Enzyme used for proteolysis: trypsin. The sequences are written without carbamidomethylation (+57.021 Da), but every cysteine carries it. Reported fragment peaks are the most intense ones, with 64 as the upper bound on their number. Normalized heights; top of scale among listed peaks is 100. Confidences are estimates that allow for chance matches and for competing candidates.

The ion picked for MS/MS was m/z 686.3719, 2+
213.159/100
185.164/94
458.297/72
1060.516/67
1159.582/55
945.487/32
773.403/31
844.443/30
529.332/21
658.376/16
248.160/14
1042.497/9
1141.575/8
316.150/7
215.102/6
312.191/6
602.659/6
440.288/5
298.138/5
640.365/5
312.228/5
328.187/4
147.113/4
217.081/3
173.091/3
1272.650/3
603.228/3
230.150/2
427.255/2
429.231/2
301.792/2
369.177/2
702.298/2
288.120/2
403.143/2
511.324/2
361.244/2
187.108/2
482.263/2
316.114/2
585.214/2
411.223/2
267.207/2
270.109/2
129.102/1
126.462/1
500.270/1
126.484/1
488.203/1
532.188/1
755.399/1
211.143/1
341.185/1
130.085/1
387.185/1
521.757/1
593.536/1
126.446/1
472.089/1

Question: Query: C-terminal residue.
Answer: K, that is, lysine.

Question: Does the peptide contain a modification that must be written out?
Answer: Negative.

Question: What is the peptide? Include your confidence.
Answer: VLVDTADEAPLTK
Confidence: very high, 99%

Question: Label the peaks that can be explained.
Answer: 129.102 -> y(1)-H2O; 130.085 -> y(1)-NH3; 147.113 -> y(1); 173.091 -> internal TA; 185.164 -> a(2); 187.108 -> internal VD-CO; 211.143 -> internal PL; 213.159 -> b(2); 215.102 -> internal VD; 217.081 -> internal DT; 230.150 -> y(2)-H2O; 248.160 -> y(2); 270.109 -> internal DTA-H2O; 288.120 -> internal DTA; 298.138 -> internal EAP; 312.191 -> internal PLT; 312.228 -> b(3); 316.114 -> internal ADE; 316.150 -> internal VDT; 328.187 -> internal LVD; 361.244 -> y(3); 387.185 -> internal VDTA; 403.143 -> internal DTAD; 411.223 -> internal EAPL; 427.255 -> b(4); 429.231 -> internal LVDT; 440.288 -> y(4)-H2O; 458.297 -> y(4); 511.324 -> y(5)-H2O; 521.757 -> y(10)-H2O^2+; 529.332 -> y(5); 640.365 -> y(6)-H2O; 658.376 -> y(6); 755.399 -> y(7)-H2O; 773.403 -> y(7); 844.443 -> y(8); 945.487 -> y(9); 1042.497 -> y(10)-H2O; 1060.516 -> y(10); 1141.575 -> y(11)-H2O; 1159.582 -> y(11)

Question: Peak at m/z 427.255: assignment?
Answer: The peak at m/z 427.255 belongs to b(4), i.e. the first 4 residues (VLVD), charge 1+.

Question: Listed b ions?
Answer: b2, b3 and b4.